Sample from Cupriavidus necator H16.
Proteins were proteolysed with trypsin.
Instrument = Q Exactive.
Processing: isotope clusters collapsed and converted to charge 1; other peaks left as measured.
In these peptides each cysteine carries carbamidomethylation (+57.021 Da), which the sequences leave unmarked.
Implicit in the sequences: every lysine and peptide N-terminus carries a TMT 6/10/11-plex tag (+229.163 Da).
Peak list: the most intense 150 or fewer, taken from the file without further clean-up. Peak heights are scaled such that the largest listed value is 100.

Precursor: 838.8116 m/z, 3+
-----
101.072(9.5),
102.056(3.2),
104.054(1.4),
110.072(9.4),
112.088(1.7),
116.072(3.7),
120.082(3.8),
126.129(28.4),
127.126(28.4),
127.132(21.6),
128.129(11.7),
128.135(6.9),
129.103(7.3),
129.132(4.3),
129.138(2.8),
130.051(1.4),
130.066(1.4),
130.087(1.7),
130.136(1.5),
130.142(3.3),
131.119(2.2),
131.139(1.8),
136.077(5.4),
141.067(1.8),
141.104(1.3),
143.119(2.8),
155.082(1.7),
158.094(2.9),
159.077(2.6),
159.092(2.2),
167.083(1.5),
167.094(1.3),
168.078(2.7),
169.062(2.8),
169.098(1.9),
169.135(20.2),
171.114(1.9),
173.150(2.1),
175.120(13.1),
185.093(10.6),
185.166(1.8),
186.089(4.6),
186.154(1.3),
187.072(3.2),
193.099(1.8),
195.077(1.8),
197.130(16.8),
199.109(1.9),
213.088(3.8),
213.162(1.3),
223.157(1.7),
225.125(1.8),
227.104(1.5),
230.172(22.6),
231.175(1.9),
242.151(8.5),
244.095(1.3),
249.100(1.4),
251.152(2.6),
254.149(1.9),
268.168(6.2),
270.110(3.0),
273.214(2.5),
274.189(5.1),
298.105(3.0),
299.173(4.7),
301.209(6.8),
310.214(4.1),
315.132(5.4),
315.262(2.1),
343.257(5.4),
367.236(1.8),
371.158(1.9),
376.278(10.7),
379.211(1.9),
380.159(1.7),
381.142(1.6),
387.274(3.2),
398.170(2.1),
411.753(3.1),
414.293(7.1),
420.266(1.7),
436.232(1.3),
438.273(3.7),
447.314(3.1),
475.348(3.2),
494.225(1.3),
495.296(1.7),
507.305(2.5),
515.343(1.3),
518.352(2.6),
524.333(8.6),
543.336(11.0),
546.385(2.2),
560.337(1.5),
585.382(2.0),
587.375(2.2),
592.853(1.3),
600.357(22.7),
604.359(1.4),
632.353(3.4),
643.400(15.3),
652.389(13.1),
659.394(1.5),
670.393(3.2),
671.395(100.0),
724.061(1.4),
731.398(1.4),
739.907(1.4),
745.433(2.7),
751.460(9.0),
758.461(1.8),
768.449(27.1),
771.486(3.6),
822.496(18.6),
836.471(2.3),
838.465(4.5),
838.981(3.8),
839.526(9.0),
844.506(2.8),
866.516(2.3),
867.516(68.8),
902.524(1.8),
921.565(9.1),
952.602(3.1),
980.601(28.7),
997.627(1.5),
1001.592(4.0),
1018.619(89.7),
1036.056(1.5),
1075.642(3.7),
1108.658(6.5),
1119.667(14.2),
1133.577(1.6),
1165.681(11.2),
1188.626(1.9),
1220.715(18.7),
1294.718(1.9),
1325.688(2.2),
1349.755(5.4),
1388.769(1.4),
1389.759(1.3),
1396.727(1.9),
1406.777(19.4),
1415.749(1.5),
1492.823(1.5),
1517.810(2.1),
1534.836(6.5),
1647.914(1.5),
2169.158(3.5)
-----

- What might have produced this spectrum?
  ALEGAPVLQGETTPVAVQHIVR (99%)

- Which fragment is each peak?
  b5 671.40, y9 1018.62, b7 867.52, b8 980.60, reporter 127.13, reporter 126.13, b6 768.45, b4 600.36, whole tag 230.17, reporter 127.13, int(PV-CO) 169.14, y13 1406.78, y11 1220.72, y7 822.50, int(PV) 197.13, a5 643.40, y10 1119.67, y1 175.12, y5 652.39, reporter 128.13, b10 1165.68, b3 543.34, immonium Q 101.07, immonium H 110.07, y8 921.57, y6 751.46, a7 839.53, y4 524.33, int(LQ) 242.15, b2 414.29, reporter 128.14, b1 301.21, y14 1534.84, b9 1108.66, int(APV) 268.17, y12 1349.76, int(QGE) 315.13, y2 274.19, int(LQG) 299.17, int(QG) 186.09, reporter 129.13, int(PVL) 310.21, y9-NH3 1001.59, int(PVLQ) 438.27, int(PVAVQH) 632.35, reporter 130.14, y3 387.27, int(EG) 187.07, immonium E 102.06, a8 952.60, y7 2+ 411.75, y1-NH3 158.09, int(VA-CO) 143.12, int(EG-H2O) 169.06, reporter 129.14, int(HI) 251.15, int(EG-CO) 159.08, y4-NH3 507.31, a1 273.21, y14-NH3 1517.81, int(AP) 169.10, int(TP) 199.11, int(VA) 171.11, int(QHI) 379.21, b11 1294.72, whole tag isotope 231.18, int(PVAV) 367.24, int(VL-CO) 185.17, reporter 131.14, immonium R-NH3 112.09, int(PVLQG) 495.30, int(HI-CO) 223.16, y15 1647.91, y10 2+ 560.34, reporter 130.14, y13-H2O 1388.77, int(VL) 213.16, a3 515.34, int(AP-CO) 141.10, int(AVQH) 436.23